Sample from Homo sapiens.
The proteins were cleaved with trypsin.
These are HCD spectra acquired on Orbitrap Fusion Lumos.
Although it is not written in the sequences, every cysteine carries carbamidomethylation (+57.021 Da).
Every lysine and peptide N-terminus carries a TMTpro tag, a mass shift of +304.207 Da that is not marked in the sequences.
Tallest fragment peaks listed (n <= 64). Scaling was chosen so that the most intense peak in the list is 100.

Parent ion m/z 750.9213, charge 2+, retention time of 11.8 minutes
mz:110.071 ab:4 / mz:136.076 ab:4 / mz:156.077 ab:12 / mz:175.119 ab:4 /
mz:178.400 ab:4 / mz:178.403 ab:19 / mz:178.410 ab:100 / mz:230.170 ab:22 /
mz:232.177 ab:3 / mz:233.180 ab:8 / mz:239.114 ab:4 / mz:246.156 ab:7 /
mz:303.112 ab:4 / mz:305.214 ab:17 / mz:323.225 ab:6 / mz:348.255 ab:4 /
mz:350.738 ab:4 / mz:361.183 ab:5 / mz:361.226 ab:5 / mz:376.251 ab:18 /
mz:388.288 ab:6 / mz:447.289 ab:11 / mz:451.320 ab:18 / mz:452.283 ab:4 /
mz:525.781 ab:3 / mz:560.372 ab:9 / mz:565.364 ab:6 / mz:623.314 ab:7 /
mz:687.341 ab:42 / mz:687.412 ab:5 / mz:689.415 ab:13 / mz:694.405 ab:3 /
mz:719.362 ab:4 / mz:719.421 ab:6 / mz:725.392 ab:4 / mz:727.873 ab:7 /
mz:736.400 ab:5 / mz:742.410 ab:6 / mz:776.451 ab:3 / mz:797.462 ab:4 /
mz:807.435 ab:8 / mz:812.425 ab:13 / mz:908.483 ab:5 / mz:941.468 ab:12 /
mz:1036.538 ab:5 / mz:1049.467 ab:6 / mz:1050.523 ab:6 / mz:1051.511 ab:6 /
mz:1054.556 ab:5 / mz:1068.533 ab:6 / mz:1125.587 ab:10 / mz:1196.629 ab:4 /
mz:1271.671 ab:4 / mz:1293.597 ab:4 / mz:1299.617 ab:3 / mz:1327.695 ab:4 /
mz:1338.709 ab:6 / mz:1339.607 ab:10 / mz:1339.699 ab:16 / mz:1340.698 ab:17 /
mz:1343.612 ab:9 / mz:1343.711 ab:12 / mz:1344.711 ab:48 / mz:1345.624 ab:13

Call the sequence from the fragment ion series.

The neutral mass is 1499.828 Da for the 2+ precursor at m/z 750.9213.

Start at 19.018 (water plus a proton) and follow the y series from the C-terminus:
y1 451.320: +432.302 = K(+304.21)
y2 565.364: +114.044 = N
y3 725.392: +160.028 = C(+57.02)
y4 812.425: +87.033 = S
y5 941.468: +129.043 = E
y6 1054.556: +113.088 = L/I
y7 1125.587: +71.031 = A
From the last y ion to the intact peptide (MH+): 375.25 = A with the terminal +304.21

With a proton (1.007) as the starting point, the b ladder from the N-terminus reads:
b1 376.251: +375.244 = A with the terminal +304.21
b2 447.289: +71.038 = A
b3 560.372: +113.083 = L/I
b4 689.415: +129.043 = E
b5 776.451: +87.036 = S
b7 1050.523: +274.072 = a gap, perhaps C(+57.02) + N
From the end of the b ladder to the whole peptide (MH+, less water): 432.30 = K(+304.21)

With a calculated mass of 1499.826 Da, AAIESCNK is the matched peptide. The masses do not tell L from I, so that choice is not read from the ladders.

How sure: 99%
Peak labels: 305.214 = cleaved tag; 348.255 = a1; 376.251 = b1; 447.289 = b2; 451.320 = y1; 560.372 = b3; 565.364 = y2; 689.415 = b4; 725.392 = y3; 742.410 = precursor-NH3²⁺; 776.451 = b5; 812.425 = y4; 941.468 = y5; 1036.538 = y6-H2O; 1050.523 = b7; 1054.556 = y6; 1125.587 = y7